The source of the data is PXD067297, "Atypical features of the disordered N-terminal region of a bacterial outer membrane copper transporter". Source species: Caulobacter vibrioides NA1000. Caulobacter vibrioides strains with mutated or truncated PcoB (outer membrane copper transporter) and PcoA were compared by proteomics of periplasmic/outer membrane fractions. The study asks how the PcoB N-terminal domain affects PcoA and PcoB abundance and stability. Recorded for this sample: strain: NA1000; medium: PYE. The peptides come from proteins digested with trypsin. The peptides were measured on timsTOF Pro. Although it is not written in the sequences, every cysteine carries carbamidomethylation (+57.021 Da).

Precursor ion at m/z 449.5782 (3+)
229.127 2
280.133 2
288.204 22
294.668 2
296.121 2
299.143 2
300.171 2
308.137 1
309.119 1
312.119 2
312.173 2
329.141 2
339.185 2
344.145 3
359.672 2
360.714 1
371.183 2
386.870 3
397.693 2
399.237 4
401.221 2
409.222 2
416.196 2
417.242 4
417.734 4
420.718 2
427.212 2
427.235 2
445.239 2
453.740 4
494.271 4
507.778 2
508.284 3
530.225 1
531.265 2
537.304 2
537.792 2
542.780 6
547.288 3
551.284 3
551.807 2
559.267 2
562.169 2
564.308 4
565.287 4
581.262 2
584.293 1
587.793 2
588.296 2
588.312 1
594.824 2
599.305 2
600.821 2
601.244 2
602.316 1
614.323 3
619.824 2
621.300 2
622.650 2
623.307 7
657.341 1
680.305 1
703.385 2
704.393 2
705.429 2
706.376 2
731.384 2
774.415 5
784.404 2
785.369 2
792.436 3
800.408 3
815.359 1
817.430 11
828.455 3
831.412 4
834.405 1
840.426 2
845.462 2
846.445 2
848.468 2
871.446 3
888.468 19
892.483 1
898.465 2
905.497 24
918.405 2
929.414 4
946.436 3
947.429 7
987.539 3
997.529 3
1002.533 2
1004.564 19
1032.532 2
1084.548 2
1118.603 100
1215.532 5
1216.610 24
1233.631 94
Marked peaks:
- 288.204: y2
- 360.714: y5++
- 399.237: y3-H2O
- 409.222: y6-NH3++
- 417.242: y3
- 417.734: y6++
- 494.271: y8-NH3++
- 547.288: y4-NH3
- 551.284: y9-NH3++
- 564.308: y4
- 703.385: y5-NH3
- 817.430: y6-NH3
- 888.468: y7-NH3
- 905.497: y7
- 987.539: y8-NH3
- 1004.564: y8
- 1118.603: y9
- 1216.610: y10-NH3
- 1233.631: y10
Potential peptides:
1. LDNVANRFELR (very high, 99%)
Mods: none
Calculated monoisotopic mass: 1345.7102 Da
Mass error: +1.9 ppm
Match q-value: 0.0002
Organism: Caulobacter vibrioides
Residues the ladder does not order: L10-R11